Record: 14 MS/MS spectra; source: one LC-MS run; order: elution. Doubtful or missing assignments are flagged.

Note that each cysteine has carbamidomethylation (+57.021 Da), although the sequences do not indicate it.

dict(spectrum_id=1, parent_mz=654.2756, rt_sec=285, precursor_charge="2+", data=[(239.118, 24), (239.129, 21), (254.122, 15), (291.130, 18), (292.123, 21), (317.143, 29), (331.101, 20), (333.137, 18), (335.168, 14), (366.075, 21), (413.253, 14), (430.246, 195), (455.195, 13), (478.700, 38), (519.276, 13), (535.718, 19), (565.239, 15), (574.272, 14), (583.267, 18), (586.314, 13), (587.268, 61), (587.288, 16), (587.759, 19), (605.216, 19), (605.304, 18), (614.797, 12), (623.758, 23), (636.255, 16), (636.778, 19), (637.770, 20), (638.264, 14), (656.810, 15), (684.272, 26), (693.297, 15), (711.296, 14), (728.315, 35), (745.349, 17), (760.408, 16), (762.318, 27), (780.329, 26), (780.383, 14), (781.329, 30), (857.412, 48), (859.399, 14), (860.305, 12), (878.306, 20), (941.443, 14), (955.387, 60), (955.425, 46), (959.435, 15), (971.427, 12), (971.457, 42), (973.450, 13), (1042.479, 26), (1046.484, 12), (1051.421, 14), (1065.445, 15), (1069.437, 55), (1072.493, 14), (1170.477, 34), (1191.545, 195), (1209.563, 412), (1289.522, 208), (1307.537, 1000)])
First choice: HTNPSSSS(+79.97)PGTR
Est. probability: 90%
Modified residues: phosphorylation on S8
Elemental formula: C48H79N18O23P
Protein's organism: Homo sapiens
What each peak is:
mz,ion
239.118,b2
430.246,y4
684.272,y6
693.297,b7-H2O
711.296,b7
780.329,b8-H3PO4
857.412,y9-H3PO4
860.305,b8-H2O
878.306,b8
955.387,y9
971.457,y10-H3PO4
1051.421,y10-H2O
1069.437,y10
1072.493,y11-H3PO4
1170.477,y11
1307.537,prec

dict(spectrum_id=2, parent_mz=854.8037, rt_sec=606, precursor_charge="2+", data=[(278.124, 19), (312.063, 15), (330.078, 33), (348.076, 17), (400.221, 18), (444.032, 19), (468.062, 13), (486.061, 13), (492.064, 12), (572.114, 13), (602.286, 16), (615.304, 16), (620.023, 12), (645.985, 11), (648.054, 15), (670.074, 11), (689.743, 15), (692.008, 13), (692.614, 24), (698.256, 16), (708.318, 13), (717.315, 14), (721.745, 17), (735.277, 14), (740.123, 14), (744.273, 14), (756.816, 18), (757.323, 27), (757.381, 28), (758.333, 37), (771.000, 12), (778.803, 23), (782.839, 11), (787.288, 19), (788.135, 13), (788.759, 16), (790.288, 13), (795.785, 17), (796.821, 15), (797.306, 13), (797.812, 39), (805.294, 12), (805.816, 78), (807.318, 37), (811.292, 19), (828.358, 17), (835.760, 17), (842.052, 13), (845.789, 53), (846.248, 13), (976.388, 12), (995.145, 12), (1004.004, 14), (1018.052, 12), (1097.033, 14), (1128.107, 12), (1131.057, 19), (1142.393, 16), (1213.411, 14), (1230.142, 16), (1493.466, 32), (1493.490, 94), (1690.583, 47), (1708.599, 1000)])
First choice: SKPSS(+79.97)S(+79.97)EEDEGPGDK
Est. probability: 80%
Could also be: SKPS(+79.97)SS(+79.97)EEDEGPGDK, probability 5%
Protein's organism: Homo sapiens
What each peak is (first sequence):
mz,ion
400.221,b4
602.286,y6
698.256,y13-H3PO4++
717.315,y7
805.816,prec-H3PO4++
811.292,y14++
845.789,prec-H2O++
846.248,b7-NH3
1142.393,y10
1493.466,y13
1708.599,prec

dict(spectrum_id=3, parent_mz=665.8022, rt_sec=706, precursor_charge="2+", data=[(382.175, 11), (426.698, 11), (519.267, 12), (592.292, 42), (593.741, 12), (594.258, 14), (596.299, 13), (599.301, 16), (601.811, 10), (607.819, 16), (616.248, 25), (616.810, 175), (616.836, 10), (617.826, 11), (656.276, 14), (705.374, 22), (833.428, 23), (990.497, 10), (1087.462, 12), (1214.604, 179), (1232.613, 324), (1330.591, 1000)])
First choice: KDSS(+79.97)QLGTDATK
Est. probability: 45%
Could also be: KDS(+79.97)SQLGTDATK, probability 45%
Protein's organism: Homo sapiens
What each peak is (first sequence):
mz,ion
592.292,y6
616.810,prec-H3PO4++
705.374,y7
833.428,y8
1087.462,y10
1330.591,prec

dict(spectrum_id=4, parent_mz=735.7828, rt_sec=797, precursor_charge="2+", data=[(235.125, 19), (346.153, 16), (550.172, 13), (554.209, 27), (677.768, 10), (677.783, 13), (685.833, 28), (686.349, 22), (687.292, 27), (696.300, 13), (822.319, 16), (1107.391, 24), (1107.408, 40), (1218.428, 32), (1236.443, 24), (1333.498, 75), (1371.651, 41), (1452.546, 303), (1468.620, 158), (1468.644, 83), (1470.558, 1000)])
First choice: HPEPGGSCVY(+79.97)CK
Est. probability: 90%
Modified residues: phosphorylation on Y10
Elemental formula: C58H88N17O22PS2
What each peak is:
mz,ion
346.153,b3-H2O
550.172,y3
554.209,y9++
822.319,b8
1107.408,y9
1218.428,y10-H2O
1236.443,y10
1333.498,y11
1470.558,prec

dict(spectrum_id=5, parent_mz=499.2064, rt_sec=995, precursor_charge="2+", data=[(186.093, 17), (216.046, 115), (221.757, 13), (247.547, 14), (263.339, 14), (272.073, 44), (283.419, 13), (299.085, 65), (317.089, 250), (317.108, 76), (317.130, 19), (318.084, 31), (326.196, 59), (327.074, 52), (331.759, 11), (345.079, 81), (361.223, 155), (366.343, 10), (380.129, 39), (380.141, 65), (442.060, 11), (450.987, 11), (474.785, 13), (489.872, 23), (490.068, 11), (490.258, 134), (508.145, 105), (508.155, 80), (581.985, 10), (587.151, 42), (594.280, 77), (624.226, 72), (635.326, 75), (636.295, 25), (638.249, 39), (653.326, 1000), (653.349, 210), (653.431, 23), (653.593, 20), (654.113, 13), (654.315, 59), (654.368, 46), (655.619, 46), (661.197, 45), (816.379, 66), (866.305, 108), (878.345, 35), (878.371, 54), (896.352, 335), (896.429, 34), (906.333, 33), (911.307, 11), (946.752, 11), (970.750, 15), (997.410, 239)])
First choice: TY(+79.97)YESVR
Est. probability: 99%
Modified residues: phosphorylation on Y2
Elemental formula: C41H61N10O17P
Protein's organism: Homo sapiens
What each peak is:
mz,ion
317.089,a2
327.074,b2-H2O
345.079,b2
361.223,y3
380.141,internal-YES
490.258,y4
508.145,b3
635.326,y5-H2O
636.295,y5-NH3
653.326,y5
878.345,y6-H2O
896.352,y6

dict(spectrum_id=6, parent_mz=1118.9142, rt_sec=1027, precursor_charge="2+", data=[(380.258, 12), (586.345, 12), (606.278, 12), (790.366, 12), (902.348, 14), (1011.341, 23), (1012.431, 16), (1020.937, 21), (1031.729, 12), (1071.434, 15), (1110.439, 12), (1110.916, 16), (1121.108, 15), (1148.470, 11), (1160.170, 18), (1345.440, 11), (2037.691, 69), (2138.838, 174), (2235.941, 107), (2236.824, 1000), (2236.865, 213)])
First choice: AKPVVS(+79.97)DDDS(+79.97)EEEQEEDR
Est. probability: 60%
Could also be: something unlisted, probability 40%
What each peak is:
mz,ion
1345.440,y10
2037.691,y16
2236.824,prec

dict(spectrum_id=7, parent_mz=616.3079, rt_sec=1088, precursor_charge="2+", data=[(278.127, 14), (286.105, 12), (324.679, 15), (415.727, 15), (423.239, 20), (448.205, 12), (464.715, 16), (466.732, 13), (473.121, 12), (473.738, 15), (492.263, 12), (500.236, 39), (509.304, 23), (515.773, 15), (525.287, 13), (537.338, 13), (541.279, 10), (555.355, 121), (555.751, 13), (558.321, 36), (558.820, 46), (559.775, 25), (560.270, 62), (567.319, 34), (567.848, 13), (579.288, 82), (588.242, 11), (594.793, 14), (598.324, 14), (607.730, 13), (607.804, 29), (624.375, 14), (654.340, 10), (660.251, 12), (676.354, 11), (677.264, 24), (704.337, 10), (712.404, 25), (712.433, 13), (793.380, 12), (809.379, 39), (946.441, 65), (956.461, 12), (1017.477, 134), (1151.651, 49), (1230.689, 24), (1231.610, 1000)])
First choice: ITAHSS(+79.97)PPLTK
Est. probability: 95%
Modified residues: phosphorylation on S6
Elemental formula: C51H87N14O19P
Protein's organism: Homo sapiens
What each peak is:
mz,ion
423.239,b4
464.715,y8-H2O++
492.263,b5-H2O
500.236,y9-H2O++
537.338,y5-H2O
555.355,y5
559.775,y10++
567.319,prec-H3PO4++
579.288,b6-H3PO4
607.804,prec-NH3++
624.375,y6-H3PO4
676.354,b7-H3PO4
677.264,b6
704.337,y6-H2O
809.379,y7
946.441,y8
1017.477,y9
1231.610,prec

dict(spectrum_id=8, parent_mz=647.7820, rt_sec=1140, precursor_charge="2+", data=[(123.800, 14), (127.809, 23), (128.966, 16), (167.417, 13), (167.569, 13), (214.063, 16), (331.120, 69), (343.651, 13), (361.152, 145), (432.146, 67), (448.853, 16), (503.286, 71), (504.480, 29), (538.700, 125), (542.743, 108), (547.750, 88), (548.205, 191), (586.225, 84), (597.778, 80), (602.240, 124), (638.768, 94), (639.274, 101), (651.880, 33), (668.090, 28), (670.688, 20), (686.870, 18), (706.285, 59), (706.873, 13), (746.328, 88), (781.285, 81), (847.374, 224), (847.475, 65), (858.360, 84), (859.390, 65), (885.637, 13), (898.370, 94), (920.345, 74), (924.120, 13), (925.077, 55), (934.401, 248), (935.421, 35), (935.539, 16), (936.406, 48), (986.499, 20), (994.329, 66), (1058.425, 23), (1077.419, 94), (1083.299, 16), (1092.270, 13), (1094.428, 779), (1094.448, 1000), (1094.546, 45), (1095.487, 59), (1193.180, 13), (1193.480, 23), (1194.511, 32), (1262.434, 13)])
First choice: TVCSTY(+79.97)LQSR
Est. probability: 99%
Modified residues: phosphorylation on Y6
Elemental formula: C50H84N15O21PS
Protein's organism: Homo sapiens
What each peak is:
mz,ion
361.152,b3
503.286,y4
586.225,internal-TY(+79.97)LQ
638.768,prec-H2O++
639.274,prec-NH3++
746.328,y5
847.374,y6
934.401,y7
1077.419,y8-NH3
1094.428,y8
1193.480,y9

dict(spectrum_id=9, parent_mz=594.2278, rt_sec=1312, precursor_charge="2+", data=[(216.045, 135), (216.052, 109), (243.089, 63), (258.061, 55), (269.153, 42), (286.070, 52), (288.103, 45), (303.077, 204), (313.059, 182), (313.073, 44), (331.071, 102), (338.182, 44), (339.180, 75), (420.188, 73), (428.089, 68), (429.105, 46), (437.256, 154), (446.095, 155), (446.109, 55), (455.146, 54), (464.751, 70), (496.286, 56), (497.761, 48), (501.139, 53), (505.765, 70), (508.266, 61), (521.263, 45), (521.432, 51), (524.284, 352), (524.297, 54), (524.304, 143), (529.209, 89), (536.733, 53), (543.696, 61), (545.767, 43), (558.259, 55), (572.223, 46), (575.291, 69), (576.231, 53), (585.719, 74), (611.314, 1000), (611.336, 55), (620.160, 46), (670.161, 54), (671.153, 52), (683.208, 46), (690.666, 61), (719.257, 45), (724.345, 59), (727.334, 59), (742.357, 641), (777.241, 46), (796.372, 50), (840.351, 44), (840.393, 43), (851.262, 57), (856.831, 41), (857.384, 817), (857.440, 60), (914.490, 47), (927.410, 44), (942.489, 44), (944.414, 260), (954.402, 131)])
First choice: Y(+79.97)SDMSSVYR
Est. probability: 99%
Modified residues: phosphorylation on Y1
Elemental formula: C47H71N12O20PS
Protein's organism: Homo sapiens
What each peak is:
mz,ion
216.045,a1
303.077,a2
313.059,b2-H2O
331.071,b2
338.182,y2
420.188,y7-H2O++
428.089,b3-H2O
437.256,y3
446.095,b3
524.284,y4
585.719,prec-NH3++
611.314,y5
724.345,y6-H2O
742.357,y6
840.351,y7-NH3
857.384,y7
944.414,y8

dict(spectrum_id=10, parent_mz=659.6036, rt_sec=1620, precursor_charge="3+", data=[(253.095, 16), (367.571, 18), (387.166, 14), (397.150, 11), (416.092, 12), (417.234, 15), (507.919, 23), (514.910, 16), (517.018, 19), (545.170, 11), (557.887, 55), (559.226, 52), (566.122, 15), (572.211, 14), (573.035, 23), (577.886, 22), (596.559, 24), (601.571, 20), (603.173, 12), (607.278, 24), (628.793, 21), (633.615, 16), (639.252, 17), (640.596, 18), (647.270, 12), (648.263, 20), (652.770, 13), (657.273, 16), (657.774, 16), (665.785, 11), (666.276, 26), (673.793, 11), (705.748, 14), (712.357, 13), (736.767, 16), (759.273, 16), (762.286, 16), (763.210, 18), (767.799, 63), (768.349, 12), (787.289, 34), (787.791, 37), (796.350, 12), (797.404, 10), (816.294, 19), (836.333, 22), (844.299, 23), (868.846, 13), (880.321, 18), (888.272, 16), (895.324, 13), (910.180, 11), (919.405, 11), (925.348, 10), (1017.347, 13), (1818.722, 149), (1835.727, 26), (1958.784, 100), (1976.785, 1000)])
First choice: GTFHDDRDDGVDY(+79.97)WAK
Est. probability: 90%
Modified residues: phosphorylation on Y13
Elemental formula: C83H114N23O32P
Protein's organism: Homo sapiens
What each peak is:
mz,ion
557.887,y13+++
640.596,y15+++
647.270,y4
652.770,y10++
759.273,y12-NH3++
762.286,y5
767.799,y12++
787.289,b13++
787.791,b13++ isotope
836.333,y13++
880.321,b14++
1818.722,y14
1976.785,prec

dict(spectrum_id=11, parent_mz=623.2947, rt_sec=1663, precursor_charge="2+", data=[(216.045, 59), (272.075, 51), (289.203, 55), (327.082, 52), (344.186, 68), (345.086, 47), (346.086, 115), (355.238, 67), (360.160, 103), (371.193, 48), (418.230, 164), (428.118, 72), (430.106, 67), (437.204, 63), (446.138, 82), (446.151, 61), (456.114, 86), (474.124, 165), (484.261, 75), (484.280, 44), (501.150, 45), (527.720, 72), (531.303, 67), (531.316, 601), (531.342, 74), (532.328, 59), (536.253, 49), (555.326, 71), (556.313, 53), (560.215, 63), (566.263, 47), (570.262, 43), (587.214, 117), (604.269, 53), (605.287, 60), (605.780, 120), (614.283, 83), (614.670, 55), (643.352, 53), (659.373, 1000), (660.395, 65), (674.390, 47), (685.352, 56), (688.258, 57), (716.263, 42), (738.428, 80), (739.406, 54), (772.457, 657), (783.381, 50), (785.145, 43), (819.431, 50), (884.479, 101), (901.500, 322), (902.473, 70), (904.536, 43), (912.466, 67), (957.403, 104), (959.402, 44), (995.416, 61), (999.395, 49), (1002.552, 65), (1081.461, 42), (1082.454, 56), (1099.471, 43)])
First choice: Y(+79.97)TELQLEAAK
Est. probability: 99%
Modified residues: phosphorylation on Y1
Elemental formula: C52H85N12O21P
Protein's organism: Homo sapiens
What each peak is:
mz,ion
216.045,a1
345.086,b2
355.238,internal-LQL
371.193,internal-ELQ
418.230,y4
446.138,a3
456.114,b3-H2O
474.124,b3
484.280,internal-ELQL
531.316,y5
587.214,b4
614.283,prec-H2O++
659.373,y6
772.457,y7
884.479,y8-NH3
901.500,y8
957.403,b7
1002.552,y9
1081.461,b9-H2O
1082.454,b9-NH3
1099.471,b9

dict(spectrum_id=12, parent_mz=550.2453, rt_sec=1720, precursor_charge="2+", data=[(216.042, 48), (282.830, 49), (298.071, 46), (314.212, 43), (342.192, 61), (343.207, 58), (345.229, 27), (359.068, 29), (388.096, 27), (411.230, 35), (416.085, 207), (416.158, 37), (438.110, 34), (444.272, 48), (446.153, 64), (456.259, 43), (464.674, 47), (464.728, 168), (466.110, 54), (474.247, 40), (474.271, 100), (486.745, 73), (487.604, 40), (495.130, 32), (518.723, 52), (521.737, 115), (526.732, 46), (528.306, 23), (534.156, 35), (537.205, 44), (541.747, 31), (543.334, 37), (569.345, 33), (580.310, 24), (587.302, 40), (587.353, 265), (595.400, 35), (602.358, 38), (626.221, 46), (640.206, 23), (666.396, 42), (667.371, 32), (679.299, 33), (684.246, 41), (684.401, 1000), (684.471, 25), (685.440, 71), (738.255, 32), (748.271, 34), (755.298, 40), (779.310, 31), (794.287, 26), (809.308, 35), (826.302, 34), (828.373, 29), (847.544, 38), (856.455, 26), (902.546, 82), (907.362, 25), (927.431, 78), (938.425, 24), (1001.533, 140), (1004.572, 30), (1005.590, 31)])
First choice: GDY(+79.97)PLEAVR
Est. probability: 99%
Modified residues: phosphorylation on Y3
Elemental formula: C45H71N12O18P
Protein's organism: Homo sapiens
What each peak is:
mz,ion
216.042,immonium Y(ph)
345.229,y3
388.096,a3
416.085,b3
456.259,y4-H2O
474.271,y4
495.130,b4-H2O
521.737,y8++
569.345,y5-H2O
587.353,y5
626.221,b5
666.396,y6-H2O
667.371,y6-NH3
684.401,y6
826.302,b7
907.362,b8-H2O
927.431,y7

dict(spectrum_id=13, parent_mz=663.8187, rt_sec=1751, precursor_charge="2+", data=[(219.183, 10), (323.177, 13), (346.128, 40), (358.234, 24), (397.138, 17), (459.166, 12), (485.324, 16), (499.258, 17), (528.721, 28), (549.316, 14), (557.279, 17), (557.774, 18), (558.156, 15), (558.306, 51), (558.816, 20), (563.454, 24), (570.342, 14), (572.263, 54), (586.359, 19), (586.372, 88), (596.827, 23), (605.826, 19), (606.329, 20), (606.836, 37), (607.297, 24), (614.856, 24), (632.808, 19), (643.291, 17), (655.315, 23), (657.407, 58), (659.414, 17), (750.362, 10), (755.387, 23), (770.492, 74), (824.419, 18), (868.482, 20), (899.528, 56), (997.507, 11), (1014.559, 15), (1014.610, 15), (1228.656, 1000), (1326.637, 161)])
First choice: (+42.01)-ATDELATKLS(+79.97)R
Est. probability: 90%
Could also be: (+42.01)-ATDELAT(+79.97)KLSR, probability 5%
Modified residues: acetylation on the N-terminus and phosphorylation on S10
Elemental formula: C52H92N15O23P
Protein's organism: Homo sapiens
What each peak is (first sequence):
mz,ion
346.128,internal-TDE
459.166,b4
485.324,y4-H3PO4
499.258,y8++
558.306,y10-H3PO4++
572.263,b5
586.372,y5-H3PO4
607.297,y10++
643.291,b6
655.315,prec-NH3++
657.407,y6-H3PO4
755.387,y6
770.492,y7-H3PO4
868.482,y7
899.528,y8-H3PO4
997.507,y8
1014.559,y9-H3PO4
1326.637,prec

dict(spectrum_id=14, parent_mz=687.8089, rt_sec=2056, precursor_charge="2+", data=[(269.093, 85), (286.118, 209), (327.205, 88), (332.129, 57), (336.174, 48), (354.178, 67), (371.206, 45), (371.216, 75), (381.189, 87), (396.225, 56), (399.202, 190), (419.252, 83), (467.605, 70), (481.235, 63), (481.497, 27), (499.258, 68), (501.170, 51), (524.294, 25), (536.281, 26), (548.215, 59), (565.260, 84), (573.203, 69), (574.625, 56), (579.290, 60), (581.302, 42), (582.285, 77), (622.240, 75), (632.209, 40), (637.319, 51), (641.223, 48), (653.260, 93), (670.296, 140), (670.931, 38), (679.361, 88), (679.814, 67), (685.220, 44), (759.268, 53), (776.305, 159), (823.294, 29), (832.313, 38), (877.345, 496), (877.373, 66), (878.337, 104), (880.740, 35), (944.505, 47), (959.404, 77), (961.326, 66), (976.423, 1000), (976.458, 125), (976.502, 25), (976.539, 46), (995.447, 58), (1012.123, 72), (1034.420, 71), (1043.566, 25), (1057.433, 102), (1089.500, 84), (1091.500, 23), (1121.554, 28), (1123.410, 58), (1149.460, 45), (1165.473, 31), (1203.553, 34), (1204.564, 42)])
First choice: GNNIVTY(+79.97)EWAK
Est. probability: 99%
Modified residues: phosphorylation on Y7
Elemental formula: C59H88N15O21P
Protein's organism: Homo sapiens
What each peak is:
mz,ion
269.093,b3-NH3
286.118,b3
327.205,internal-NIV
371.206,a4
381.189,b4-H2O
399.202,b4
481.235,b5-NH3
581.302,b6-H2O
582.285,b6-NH3
759.268,y5-NH3
776.305,y5
877.345,y6
959.404,y7-NH3
976.423,y7
1089.500,y8
1203.553,y9
1204.564,y9 isotope

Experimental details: The material is from Homo sapiens. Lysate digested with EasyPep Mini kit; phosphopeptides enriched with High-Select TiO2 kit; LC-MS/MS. Digestion was done with trypsin.